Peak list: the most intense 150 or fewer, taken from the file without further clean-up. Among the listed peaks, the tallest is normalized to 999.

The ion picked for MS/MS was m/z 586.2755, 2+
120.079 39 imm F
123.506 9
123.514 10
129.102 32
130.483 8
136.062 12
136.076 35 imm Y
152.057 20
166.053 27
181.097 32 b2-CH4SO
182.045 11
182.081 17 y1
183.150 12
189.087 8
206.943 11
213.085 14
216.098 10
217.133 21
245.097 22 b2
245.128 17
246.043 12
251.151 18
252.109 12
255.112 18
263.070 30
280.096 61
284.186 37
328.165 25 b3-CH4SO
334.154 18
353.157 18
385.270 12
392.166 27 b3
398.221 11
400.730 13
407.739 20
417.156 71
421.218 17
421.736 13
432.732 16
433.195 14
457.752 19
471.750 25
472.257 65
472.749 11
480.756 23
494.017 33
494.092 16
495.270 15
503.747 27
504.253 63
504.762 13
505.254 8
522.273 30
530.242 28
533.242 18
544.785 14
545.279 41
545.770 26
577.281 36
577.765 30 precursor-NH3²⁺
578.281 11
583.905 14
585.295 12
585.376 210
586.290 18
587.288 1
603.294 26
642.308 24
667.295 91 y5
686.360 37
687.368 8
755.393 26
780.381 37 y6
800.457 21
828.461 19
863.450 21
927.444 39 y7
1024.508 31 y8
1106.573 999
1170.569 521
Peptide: M(ox)PFLQEDLY (highly likely, 90%)
PTMs: oxidation on M1; Molecular formula: C54H78N10O17S; Calculated monoisotopic mass: 1170.5267 Da; Precursor error: +8.3 ppm; Intensity explained: 12%; Bond coverage: 5 of 8; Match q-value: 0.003

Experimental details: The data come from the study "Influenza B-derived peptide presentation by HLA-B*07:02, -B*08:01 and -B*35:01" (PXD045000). The sample originates from Homo sapiens. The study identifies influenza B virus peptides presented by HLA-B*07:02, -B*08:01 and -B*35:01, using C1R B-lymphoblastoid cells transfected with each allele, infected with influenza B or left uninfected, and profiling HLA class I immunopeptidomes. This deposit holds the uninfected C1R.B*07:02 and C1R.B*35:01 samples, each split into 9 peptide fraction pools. Conditions of this sample: strain: C1R.B*35:01; material: B-lymphoblastoid cells; genotype: transfected with HLA-B*35:01; treatment: uninfected; extract: HLA class I peptides immunopurified with W6/32 antibody; fraction: pool 8. The samples were not digested with a protease. The mass spectrometer used for acquisition was Q Exactive.